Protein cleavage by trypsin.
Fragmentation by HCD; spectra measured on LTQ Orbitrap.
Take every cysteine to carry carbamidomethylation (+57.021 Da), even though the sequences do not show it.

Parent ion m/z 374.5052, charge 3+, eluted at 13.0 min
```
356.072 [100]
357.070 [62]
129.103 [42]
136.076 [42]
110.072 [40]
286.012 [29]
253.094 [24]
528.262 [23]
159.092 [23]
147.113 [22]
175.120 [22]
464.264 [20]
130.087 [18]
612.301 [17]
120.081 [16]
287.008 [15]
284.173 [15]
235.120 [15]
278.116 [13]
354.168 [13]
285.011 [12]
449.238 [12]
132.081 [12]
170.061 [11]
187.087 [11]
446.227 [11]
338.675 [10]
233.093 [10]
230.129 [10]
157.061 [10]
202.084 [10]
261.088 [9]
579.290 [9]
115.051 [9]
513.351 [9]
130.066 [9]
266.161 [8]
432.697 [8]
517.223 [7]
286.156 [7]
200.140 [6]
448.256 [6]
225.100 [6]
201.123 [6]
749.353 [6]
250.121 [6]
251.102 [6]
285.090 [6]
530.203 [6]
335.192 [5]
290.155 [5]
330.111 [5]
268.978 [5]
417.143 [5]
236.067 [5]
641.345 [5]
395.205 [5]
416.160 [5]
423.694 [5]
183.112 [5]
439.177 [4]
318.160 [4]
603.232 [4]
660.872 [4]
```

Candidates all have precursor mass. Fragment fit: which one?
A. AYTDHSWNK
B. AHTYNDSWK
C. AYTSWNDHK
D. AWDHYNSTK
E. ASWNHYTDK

D, that is, AWDHYNSTK. The number of matched b and y ions is 1 for A, 1 for B, 2 for C, 6 for D and 1 for E.

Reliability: 99%
Explained peaks: 110.07 -> imm(H); 129.10 -> y1-H2O; 130.09 -> y1-NH3; 136.08 -> imm(Y); 147.11 -> y1; 159.09 -> y3-H2O²⁺; 230.13 -> a2; 335.19 -> y3; 416.16 -> int. DHY; 423.69 -> y7-H2O²⁺; 432.70 -> y7²⁺; 439.18 -> int. WDH; 449.24 -> y4; 517.22 -> y8-NH3²⁺; 530.20 -> int. DHYN; 612.30 -> y5; 749.35 -> y6